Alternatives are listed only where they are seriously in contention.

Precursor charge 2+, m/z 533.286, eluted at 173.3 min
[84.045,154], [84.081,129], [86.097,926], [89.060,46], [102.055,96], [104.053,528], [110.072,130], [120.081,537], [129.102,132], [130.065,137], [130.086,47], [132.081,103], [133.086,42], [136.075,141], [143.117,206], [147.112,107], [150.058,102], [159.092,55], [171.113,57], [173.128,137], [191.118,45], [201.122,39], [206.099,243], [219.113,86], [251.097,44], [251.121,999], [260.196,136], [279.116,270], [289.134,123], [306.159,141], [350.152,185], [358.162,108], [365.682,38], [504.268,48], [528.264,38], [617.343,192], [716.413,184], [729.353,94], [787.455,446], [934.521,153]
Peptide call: MFAVLDELK
Conf.: 99%
Observed mass: 1064.557 Da
Ions assigned: [(147.112, "y1"), (260.196, "y2"), (504.268, "y4"), (617.343, "y5"), (716.413, "y6"), (787.455, "y7"), (934.521, "y8"), (279.116, "b2"), (350.152, "b3"), (129.102, "y1-H2O"), (130.086, "y1-NH3"), (251.121, "a2"), (143.117, "int(AV-CO)"), (171.113, "int(AV)"), (191.118, "int(FA-CO)"), (219.113, "int(FA)"), (358.162, "int(LDE)"), (84.045, "immonium E-H2O"), (84.081, "immonium K-NH3"), (86.097, "immonium L/I"), (102.055, "immonium E"), (104.053, "immonium M"), (120.081, "immonium F")]

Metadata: Biological source: Homo sapiens. Sample conditions: material: peripheral blood mononuclear cell nuclear extract; treatment: none (nuclear proteome); extract: nuclear extract, FASP digest; method: label-free, SAX fractionation; fraction: SAX pH 5. Fragmented by HCD.